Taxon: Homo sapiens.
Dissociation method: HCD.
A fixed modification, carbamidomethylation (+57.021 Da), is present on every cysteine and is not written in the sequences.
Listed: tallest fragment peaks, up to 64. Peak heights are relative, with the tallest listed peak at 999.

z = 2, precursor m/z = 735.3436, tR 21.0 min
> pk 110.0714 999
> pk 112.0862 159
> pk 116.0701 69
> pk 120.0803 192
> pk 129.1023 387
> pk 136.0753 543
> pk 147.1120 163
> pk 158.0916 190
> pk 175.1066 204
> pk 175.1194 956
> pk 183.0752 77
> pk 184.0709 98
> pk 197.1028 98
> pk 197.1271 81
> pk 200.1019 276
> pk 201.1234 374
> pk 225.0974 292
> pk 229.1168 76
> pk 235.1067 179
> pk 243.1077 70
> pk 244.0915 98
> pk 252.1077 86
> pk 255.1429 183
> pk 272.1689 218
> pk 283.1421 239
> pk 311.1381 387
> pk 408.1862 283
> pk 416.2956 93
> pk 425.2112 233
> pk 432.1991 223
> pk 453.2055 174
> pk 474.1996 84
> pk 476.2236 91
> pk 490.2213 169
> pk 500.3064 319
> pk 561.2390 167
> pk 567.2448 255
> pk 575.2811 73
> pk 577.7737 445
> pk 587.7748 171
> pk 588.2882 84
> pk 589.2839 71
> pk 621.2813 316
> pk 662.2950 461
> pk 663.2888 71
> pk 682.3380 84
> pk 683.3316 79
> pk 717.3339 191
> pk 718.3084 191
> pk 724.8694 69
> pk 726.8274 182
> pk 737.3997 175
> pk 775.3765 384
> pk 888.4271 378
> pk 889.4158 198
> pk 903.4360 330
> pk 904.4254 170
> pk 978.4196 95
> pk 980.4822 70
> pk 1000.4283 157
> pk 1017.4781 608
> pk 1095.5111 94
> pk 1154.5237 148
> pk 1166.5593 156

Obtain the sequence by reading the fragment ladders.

The precursor has m/z 735.3436 and charge 2+, which gives a neutral mass of 1468.673 Da.

y ladder from the C-terminus, baseline water + proton = 19.018:
y1 175.1194: +156.1016 = R
y2 272.1689: +97.0495 = P
y3 432.1991: +160.0302 = C(+57.02)
y4 561.2390: +129.0399 = E
y5 662.2950: +101.0560 = T
y6 775.3765: +113.0815 = L/I
y7 903.4360: +128.0595 = Q
y8 1017.4781: +114.0421 = N
y9 1154.5237: +137.0456 = H
From: last y ion; to: whole peptide (MH+); difference: 315.16 = an unassigned stretch

The b series goes from the N-terminus, and its starting value is a proton (1.007):
b2 229.1168: +228.1095 = maybe D + L/I, or E + V, or M + P; order not shown
b4 453.2055: +224.0887 = maybe H + S; order not shown
b5 567.2448: +114.0393 = N

Given the precursor mass, the b ion at 229.1168 and the y ion at 1154.5237 break bonds that are 87.05 apart: S

Partial sequence: [228.1095 Da]SHNQLTECPR. Mass does not tell L from I, so L stands for either.

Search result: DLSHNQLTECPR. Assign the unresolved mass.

228.1095 Da is DL, whose residues add up to 228.111.
Its calculated mass is 1468.673 Da, and the precursor gives 1468.673.

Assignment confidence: 99%
Peak annotations:
  175.1194 y1
  272.1689 y2
  432.1991 y3
  561.2390 y4
  662.2950 y5
  775.3765 y6
  903.4360 y7
  1017.4781 y8
  1154.5237 y9
  577.7737 y9^2+
  621.2813 y10^2+
  229.1168 b2
  453.2055 b4
  567.2448 b5
  158.0916 y1-NH3
  255.1429 y2-NH3
  1000.4283 y8-NH3
  201.1234 a2
  425.2112 a4
  726.8274 precursor-NH3^2+
  197.1028 int(SH-CO)
  225.0974 int(SH)
  243.1077 int(NQ)
  252.1077 int(HN)
  110.0714 imm(H)
  112.0862 imm(R-NH3)